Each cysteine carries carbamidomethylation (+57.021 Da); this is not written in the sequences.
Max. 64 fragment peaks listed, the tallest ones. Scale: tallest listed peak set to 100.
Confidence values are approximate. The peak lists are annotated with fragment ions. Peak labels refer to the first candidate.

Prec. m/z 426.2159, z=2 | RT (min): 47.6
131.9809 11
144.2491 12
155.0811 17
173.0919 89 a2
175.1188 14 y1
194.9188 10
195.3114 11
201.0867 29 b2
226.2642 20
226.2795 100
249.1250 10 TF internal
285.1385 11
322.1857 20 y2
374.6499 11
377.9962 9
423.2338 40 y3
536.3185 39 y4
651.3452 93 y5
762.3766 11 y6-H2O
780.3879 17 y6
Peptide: AEDLTFR
Confidence in the match: very high, 99%
Mods: none | Bonds covered: 6 of 6 | Precursor neutral mass: 850.417 Da

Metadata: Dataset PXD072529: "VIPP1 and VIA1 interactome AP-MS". Organisms in this study: Synechocystis sp. PCC 6803 and Chlamydomonas reinhardtii. Recorded for this sample: extract: co-immunoprecipitation eluate, in-gel trypsin digest. Protein cleavage by trypsin. Fragmentation by HCD.